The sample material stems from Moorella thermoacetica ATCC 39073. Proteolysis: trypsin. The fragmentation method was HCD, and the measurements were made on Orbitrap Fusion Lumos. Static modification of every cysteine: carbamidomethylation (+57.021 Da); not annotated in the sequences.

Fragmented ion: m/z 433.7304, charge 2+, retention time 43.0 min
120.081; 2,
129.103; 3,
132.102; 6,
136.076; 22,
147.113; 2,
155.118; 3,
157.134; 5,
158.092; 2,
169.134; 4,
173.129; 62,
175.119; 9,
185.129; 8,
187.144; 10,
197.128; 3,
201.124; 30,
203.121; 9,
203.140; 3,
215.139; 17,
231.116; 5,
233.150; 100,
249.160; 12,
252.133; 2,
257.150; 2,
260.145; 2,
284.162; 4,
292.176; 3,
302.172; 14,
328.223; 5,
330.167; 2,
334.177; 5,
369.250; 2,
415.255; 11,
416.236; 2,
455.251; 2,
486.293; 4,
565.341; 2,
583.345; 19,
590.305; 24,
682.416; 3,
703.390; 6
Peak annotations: 136.076 -> Y immonium | 158.092 -> y1-NH3 | 175.119 -> y1 | 249.160 -> a2 | 334.177 -> b3 | 590.305 -> y5 | 703.390 -> y6
Possible sequences:
* YLGTAWR (98%)
Modified residues: none
Mass error: +1.9 ppm
Intensity explained: 19%
Bond coverage: 4 of 6
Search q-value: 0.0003